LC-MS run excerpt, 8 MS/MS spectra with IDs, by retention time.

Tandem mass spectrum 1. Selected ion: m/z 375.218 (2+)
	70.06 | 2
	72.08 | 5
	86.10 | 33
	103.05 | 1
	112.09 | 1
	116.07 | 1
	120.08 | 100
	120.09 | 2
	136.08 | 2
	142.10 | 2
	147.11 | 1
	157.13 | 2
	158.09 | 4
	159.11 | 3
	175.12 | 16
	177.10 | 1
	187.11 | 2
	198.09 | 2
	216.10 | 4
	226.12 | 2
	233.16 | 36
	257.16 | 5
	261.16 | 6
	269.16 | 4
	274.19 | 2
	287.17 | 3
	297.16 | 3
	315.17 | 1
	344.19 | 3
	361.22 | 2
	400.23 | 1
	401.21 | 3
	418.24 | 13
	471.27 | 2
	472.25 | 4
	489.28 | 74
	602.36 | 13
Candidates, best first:
1. FLAGSVR: almost certain
Modifications: none
Matched intensity: 93%
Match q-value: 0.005
Order taken from the database: none
What each peak is: {"72.08": "imm V", "86.10": "imm L/I", "112.09": "imm R-NH3", "120.08": "imm F", "158.09": "y(1)-NH3", "159.11": "internal SV-CO", "175.12": "y(1)", "187.11": "internal SV", "198.09": "internal AGS-H2O", "216.10": "internal AGS", "233.16": "a(2)", "257.16": "y(2)-NH3", "261.16": "b(2)", "274.19": "y(2)", "315.17": "internal AGSV", "344.19": "y(3)-NH3", "361.22": "y(3)", "400.23": "y(4)-H2O", "401.21": "y(4)-NH3", "418.24": "y(4)", "471.27": "y(5)-H2O", "472.25": "y(5)-NH3", "489.28": "y(5)", "602.36": "y(6)"}

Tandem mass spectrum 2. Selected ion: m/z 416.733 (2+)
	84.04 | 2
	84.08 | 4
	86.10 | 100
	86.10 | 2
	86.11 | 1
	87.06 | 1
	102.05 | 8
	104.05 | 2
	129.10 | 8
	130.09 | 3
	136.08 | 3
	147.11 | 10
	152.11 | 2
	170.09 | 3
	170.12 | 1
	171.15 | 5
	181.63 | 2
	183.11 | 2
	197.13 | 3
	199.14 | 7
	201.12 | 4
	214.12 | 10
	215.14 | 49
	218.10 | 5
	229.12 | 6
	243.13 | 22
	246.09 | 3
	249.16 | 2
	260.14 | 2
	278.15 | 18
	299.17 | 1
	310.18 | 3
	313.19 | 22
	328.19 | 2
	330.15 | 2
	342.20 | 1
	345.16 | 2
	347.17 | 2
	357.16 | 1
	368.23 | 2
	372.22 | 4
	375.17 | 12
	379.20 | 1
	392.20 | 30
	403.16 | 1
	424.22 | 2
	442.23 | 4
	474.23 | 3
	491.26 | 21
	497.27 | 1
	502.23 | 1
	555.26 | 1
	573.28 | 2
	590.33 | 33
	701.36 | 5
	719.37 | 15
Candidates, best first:
1. LEVVNMK: almost certain
Modifications: none
Matched intensity: 91%
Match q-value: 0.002
Order taken from the database: none
What each peak is: {"84.04": "imm E-H2O", "84.08": "imm K-NH3", "86.10": "imm L/I", "87.06": "imm N", "102.05": "imm E", "104.05": "imm M", "129.10": "y(1)-H2O", "130.09": "y(1)-NH3", "147.11": "y(1)", "171.15": "internal VV-CO", "199.14": "internal VV", "201.12": "internal EV-CO", "214.12": "internal VN", "215.14": "a(2)", "218.10": "internal NM-CO", "229.12": "internal EV", "243.13": "b(2)", "246.09": "internal NM", "260.14": "y(2)-H2O", "278.15": "y(2)", "310.18": "internal EVV-H2O", "313.19": "internal VVN", "328.19": "internal EVV", "342.20": "b(3)", "345.16": "internal VNM", "375.17": "y(3)-NH3", "392.20": "y(3)", "442.23": "internal EVVN", "474.23": "y(4)-NH3", "491.26": "y(4)", "590.33": "y(5)", "701.36": "y(6)-H2O", "719.37": "y(6)"}

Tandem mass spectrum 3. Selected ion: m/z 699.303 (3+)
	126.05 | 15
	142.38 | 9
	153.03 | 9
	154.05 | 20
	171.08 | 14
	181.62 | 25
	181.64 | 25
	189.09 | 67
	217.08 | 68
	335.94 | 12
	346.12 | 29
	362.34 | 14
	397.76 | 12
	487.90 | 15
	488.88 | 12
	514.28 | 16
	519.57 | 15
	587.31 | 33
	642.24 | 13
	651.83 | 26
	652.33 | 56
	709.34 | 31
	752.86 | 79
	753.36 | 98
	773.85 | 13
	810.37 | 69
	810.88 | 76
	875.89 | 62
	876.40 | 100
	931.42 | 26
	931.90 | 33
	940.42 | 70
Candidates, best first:
1. SEEMDSDEFGGNRPEIQR: highly likely
Modifications: none
Matched intensity: 75%
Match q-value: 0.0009
Order taken from the database: S1-E2, F9-R18
What each peak is: {"189.09": "a(2)", "217.08": "b(2)", "346.12": "b(3)", "587.31": "y(10)++", "651.83": "y(11)++", "709.34": "y(12)++", "752.86": "y(13)++", "753.36": "y(13)++ isotope", "810.37": "y(14)++", "810.88": "y(14)++ isotope", "875.89": "y(15)++", "876.40": "y(15)++ isotope", "931.42": "y(16)-H2O++", "931.90": "y(16)-NH3++", "940.42": "y(16)++"}

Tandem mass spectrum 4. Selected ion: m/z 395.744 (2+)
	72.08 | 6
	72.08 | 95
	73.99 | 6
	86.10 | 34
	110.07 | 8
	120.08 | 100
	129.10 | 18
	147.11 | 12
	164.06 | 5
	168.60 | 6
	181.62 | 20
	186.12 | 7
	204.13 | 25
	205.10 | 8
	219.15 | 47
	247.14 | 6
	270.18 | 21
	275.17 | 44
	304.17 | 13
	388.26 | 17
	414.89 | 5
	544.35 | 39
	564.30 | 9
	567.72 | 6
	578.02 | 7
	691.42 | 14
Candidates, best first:
1. VFGVLAGK: almost certain
Modifications: none
Matched intensity: 87%
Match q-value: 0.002
Order taken from the database: none
What each peak is: {"72.08": "imm V", "86.10": "imm L/I", "120.08": "imm F", "129.10": "y(1)-H2O", "147.11": "y(1)", "186.12": "y(2)-H2O", "204.13": "y(2)", "205.10": "internal FG", "219.15": "a(2)", "247.14": "b(2)", "270.18": "internal GVL", "275.17": "y(3)", "304.17": "b(3)", "388.26": "y(4)", "544.35": "y(6)", "691.42": "y(7)"}

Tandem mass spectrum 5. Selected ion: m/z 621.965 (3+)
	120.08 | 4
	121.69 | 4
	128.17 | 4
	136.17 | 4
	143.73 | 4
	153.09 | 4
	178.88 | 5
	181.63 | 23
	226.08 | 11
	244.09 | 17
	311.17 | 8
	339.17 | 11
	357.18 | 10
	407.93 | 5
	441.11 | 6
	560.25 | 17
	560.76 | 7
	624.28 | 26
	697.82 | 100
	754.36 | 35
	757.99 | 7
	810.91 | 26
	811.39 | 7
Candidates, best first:
1. ENLIFQSGGDREEVDR: highly likely
Modifications: none
Matched intensity: 74%
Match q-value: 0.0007
Order taken from the database: E1-N2, S7-R16
What each peak is: {"120.08": "imm F", "226.08": "b(2)-H2O", "244.09": "b(2)", "339.17": "b(3)-H2O", "357.18": "b(3)", "560.25": "y(10)++", "624.28": "y(11)++", "697.82": "y(12)++", "754.36": "y(13)++", "810.91": "y(14)++"}

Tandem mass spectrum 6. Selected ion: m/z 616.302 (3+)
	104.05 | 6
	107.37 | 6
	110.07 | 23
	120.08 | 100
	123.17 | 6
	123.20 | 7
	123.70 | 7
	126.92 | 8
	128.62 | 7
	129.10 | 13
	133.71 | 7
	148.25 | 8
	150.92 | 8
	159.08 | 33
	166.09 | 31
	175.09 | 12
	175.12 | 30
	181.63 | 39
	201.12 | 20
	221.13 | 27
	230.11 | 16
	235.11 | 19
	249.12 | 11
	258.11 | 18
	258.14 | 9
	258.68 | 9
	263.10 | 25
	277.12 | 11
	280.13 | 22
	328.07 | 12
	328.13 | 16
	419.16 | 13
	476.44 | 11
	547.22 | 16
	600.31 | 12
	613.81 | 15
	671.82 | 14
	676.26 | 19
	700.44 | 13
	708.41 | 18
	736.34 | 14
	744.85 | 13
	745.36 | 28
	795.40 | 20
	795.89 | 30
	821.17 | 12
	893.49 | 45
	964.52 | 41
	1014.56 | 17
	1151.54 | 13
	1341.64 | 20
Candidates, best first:
1. TGVTFDDFAGQEYIKR: almost certain
Modifications: none
Matched intensity: 41%
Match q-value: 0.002
Order taken from the database: T1-G2, D7-F8, G10-Q11, E12-K15
What each peak is: {"120.08": "imm F", "159.08": "b(2)", "175.12": "y(1)", "258.14": "b(3)", "613.81": "y(10)++", "708.41": "y(5)", "736.34": "y(12)-NH3++", "744.85": "y(12)++", "795.40": "y(13)++", "795.89": "y(13)++ isotope", "893.49": "y(7)", "964.52": "y(8)", "1341.64": "y(11)"}

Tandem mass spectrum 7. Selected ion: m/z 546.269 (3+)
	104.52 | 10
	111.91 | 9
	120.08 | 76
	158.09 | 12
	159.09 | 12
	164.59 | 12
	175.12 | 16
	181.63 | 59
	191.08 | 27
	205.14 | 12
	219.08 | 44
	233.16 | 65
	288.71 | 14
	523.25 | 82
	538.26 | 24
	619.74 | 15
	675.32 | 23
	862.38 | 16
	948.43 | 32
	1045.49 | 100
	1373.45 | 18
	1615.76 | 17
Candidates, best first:
1. FLSMLPSWHAYER: highly likely
Modifications: none
Matched intensity: 74%
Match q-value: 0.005
Order taken from the database: F1-L5, S7-W8, A10-E12
What each peak is: {"120.08": "imm F", "158.09": "y(1)-NH3", "159.09": "imm W", "175.12": "y(1)", "191.08": "internal SM-CO", "219.08": "internal SM", "233.16": "a(2)", "523.25": "y(8)++", "538.26": "y(4)", "675.32": "y(5)", "948.43": "y(7)", "1045.49": "y(8)"}

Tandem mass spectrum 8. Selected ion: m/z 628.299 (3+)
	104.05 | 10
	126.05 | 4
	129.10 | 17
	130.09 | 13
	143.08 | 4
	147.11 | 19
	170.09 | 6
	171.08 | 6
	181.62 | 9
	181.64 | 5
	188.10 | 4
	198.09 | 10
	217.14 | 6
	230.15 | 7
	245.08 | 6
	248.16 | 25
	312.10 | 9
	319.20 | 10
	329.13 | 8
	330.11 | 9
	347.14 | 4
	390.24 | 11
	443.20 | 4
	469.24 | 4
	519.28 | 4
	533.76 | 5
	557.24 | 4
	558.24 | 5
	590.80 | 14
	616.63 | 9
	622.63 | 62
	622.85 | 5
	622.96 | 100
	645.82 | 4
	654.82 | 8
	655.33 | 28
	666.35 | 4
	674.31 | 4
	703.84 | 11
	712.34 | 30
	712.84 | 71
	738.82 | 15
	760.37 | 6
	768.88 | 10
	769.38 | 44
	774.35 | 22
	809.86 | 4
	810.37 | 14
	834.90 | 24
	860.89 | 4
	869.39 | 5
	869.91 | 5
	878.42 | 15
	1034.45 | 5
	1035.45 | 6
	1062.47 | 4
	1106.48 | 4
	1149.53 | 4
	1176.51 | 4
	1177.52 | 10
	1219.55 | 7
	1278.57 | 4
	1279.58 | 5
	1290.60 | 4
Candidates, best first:
1. QSMLDEIERDFEAATK: almost certain
Modifications: none
Matched intensity: 53%
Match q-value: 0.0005
Order taken from the database: Q1-M3, E6-I7, R9-D10
What each peak is: {"104.05": "imm M", "129.10": "y(1)-H2O", "130.09": "y(1)-NH3", "143.08": "internal AA", "147.11": "y(1)", "188.10": "a(2)", "198.09": "b(2)-H2O", "230.15": "y(2)-H2O", "245.08": "internal DE", "248.16": "y(2)", "319.20": "y(3)", "329.13": "b(3)-H2O", "330.11": "b(3)-NH3", "347.14": "b(3)", "390.24": "y(4)", "443.20": "b(4)-NH3", "469.24": "y(8)++", "519.28": "y(5)", "533.76": "y(9)++", "557.24": "b(5)-H2O", "622.63": "p-NH3+++", "622.96": "p-NH3+++ isotope", "645.82": "y(11)-H2O++", "654.82": "y(11)++", "666.35": "y(6)", "712.34": "y(12)++", "738.82": "b(12)-NH3++", "760.37": "y(13)-NH3++", "768.88": "y(13)++", "809.86": "b(14)-NH3++", "869.39": "y(15)-NH3++"}

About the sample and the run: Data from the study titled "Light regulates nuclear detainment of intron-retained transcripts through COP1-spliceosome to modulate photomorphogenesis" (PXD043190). Sample: Arabidopsis thaliana. The sample: genotype: DCS3 overexpression (HA tag); treatment: immunoprecipitation bait DCS3 (HA tag). The digestion used trypsin. These are HCD spectra acquired on Orbitrap Fusion.